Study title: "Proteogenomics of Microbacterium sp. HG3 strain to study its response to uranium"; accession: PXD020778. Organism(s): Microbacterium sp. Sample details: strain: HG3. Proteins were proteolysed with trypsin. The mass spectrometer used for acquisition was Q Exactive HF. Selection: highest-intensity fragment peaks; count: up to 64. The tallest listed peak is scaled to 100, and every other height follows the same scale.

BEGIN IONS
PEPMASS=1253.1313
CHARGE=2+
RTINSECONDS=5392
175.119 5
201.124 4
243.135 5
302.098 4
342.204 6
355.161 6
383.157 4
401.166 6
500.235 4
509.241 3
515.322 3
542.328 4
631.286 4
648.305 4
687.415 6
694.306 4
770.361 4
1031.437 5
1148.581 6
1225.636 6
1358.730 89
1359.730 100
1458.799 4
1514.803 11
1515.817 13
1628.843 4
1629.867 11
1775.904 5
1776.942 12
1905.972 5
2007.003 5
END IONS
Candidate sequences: {"EGDVVTEFNGVPITSASDLTAQVR": "highly likely, 90%"}
Theoretical neutral mass: 2504.2395 Da | Share of listed intensity explained: 75% | Neutral mass: 2504.248 Da
Peaks accounted for:
* 175.119 = y1
* 201.124 = VT internal
* 302.098 = b3
* 383.157 = b4-H2O
* 401.166 = b4
* 500.235 = b5
* 687.415 = y6
* 1031.437 = b10-NH3
* 1148.581 = y11
* 1358.730 = y13
* 1359.730 = y13 M+1
* 1514.803 = y15
* 1515.817 = y15 M+1
* 1628.843 = y16
* 1775.904 = y17